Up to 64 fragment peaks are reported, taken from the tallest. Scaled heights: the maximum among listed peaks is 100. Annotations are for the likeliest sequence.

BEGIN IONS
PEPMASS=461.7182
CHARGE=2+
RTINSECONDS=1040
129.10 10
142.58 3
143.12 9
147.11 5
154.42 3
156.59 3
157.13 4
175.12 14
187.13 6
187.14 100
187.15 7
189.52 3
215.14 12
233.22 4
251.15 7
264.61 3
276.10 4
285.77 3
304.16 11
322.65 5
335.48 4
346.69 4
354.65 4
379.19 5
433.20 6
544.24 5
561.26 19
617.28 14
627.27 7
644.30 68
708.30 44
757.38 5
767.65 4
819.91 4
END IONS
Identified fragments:
| m/z | ion |
|---|---|
| 175.12 | y1 |
| 304.16 | y2 |
| 433.20 | y3 |
| 561.26 | y4 |
| 708.30 | y5 |
| 354.65 | y5++ |
| 215.14 | b2 |
| 544.24 | y4-NH3 |
| 644.30 | y5-CH4SO |
| 322.65 | y5-CH4SO++ |
| 757.38 | y6-CH4SO |
| 187.14 | a2 |
| 276.10 | internal M[Oxidation]Q |
Proposed peptides:
1. TIM[Oxidation]QEER (very high, 99%)
Modified residues: oxidation on M3
Monoisotopic mass: 921.4226 Da
Intensity explained: 73%
Backbone bonds with an ion: 5 of 6
Stretches of unproven order: T1-I2

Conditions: Species of origin: Marchantia polymorpha. The sample was digested using trypsin. Acquisition: HCD on Orbitrap Exploris 480.